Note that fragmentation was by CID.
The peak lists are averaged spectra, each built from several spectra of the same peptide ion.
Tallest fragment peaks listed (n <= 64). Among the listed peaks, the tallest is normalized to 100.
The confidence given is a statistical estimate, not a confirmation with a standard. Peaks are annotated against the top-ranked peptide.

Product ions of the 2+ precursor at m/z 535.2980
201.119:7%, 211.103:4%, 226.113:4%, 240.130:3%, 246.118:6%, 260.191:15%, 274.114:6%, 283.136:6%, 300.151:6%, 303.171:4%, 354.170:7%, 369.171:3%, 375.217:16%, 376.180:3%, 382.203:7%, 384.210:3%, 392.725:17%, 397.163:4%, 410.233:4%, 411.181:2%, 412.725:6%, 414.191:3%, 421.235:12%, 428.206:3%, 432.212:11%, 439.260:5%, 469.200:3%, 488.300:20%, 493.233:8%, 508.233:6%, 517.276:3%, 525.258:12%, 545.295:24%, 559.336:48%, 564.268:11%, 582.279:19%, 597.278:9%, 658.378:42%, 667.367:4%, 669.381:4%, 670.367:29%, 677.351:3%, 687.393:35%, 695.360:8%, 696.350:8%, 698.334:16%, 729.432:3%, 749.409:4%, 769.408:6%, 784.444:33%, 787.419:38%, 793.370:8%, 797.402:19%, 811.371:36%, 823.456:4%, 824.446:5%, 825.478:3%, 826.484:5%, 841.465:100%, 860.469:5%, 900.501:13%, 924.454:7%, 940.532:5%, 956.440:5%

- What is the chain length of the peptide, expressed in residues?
  It has 10 residues.

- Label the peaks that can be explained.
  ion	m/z
y8+	841.465
y5+	559.336
y6+	687.393
y7+	784.444
y6-NH3+	670.367
y4+	488.300
b6+	582.279
y7++	392.725
y3+	375.217
y2+	260.191
y8++	421.235
int. PQALD	525.258
b6-H2O+	564.268
b5-H2O+	493.233
b7+	695.360
a2+	201.119
int. GPQA	354.170
int. VGPQ	382.203
y8-NH3++	412.725
int. GPQ	283.136
int. ALD	300.151
y9+	940.532
y8-H2O+	823.456
b2-H2O+	211.103
y6-H2O+	669.381
int. PQ	226.113
int. PQAL	410.233
a7+	667.367
y7-NH3++	384.210
int. QALD	428.206
b7-H2O+	677.351

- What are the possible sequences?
    EVGPQALDLK, probability 0.99

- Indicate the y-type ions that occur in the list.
  y2, y3, y4, y5, y6, y7, y8 and y9.

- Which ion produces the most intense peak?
  For m/z 841.465, the assignment is y8+: the last 8 residues (GPQALDLK), charge 1+.

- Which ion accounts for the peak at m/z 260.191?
  The peak at m/z 260.191 is assigned to y2+, which represents the last 2 residues (LK), charge 1+.